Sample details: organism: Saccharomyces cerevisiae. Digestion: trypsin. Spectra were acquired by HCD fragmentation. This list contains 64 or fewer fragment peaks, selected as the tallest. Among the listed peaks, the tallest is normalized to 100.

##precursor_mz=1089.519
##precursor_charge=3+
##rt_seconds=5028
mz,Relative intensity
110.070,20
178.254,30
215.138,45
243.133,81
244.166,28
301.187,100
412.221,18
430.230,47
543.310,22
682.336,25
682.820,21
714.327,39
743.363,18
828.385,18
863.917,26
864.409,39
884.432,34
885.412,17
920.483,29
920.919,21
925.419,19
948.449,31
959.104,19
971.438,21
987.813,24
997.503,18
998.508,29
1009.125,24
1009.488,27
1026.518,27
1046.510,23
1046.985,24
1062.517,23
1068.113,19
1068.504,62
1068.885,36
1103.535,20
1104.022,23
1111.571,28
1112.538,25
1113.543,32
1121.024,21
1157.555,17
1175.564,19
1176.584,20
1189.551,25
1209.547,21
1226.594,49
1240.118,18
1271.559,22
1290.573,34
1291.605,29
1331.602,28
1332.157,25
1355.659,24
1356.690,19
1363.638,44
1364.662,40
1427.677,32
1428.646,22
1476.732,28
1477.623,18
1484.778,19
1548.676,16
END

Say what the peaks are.
244.17  y(2)+ +PK
301.19  y(3)+ +G
430.23  y(4)+ +E
543.31  y(5)+ +I
948.45  y(8)+ +M[Oxidation]EE
1175.56  y(10)+ +NI
1290.57  y(11)+ +D
714.33  y(12)++ +H
1121.02  y(19)++
1189.55  y(20)++ +H
1363.64  y(23)++ +GQY
1427.68  y(24)++ +Q
243.13  b(2)+ +LE
1026.52  b(9)+
1113.54  b(10)+ +S
1226.59  b(11)+ +I
1355.66  b(12)+ +E
828.39  b(14)++ +HY
863.92  b(15)++ +A
1046.51  b(18)++ +LHD
1103.54  b(19)++ +N
412.22  y(4)-H2O+
884.43  y(8)-CH4SO+
1111.57  y(10)-CH4SO+
1157.56  y(10)-H2O+
1476.73  y(13)-CH4SO+
1068.50  y(18)-H2O++
1009.49  b(9)-NH3+
215.14  a(2)+
998.51  a(9)+
110.07  immonium H

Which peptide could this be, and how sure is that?
1) LELGQGQYHSIEHYALHDNIM[Oxidation]EEIEGPK, secure

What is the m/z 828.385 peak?
The signal at m/z 828.385 is annotated b(14)++: the first 14 residues (LELGQGQYHSIEHY), charge 2+.

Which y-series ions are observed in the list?
y2, y3, y4, y5, y8, y10, y11, y12, y19, y20, y23 and y24.

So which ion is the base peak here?
The ion at m/z 301.187 is y(3)+, corresponding to the last 3 residues (GPK), charge 1+.